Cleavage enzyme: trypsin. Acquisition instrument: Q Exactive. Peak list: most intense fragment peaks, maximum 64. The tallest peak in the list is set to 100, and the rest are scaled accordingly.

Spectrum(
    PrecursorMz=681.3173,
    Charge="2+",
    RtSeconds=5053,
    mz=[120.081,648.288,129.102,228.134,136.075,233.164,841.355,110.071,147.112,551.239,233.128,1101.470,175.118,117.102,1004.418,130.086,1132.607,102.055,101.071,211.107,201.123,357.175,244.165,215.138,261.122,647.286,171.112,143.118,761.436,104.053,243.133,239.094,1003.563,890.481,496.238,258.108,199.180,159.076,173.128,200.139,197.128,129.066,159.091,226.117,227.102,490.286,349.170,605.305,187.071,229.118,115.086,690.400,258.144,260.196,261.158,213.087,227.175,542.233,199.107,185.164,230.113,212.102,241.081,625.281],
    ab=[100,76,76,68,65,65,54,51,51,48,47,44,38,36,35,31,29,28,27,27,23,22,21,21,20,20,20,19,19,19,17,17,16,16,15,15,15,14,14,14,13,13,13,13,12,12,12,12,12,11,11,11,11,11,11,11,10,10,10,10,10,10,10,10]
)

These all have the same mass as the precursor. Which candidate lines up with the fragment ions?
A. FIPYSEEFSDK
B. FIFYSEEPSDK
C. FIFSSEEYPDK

A, i.e. FIPYSEEFSDK. b and y ions matched: 9 for A, 5 for B and 4 for C.

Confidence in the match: 0.99
Fragment ions:
y(1): 147.112
y(3): 349.170
y(4): 496.238
y(5): 625.281
y(7): 841.355
y(8): 1004.418
y(9): 1101.470
y(9)^2: 551.239
b(2): 261.158
y(1)-18: 129.102
y(1)-17: 130.086
y(9)-18^2: 542.233
a(2): 233.164
imm. E: 102.055
imm. F: 120.081
imm. Y: 136.075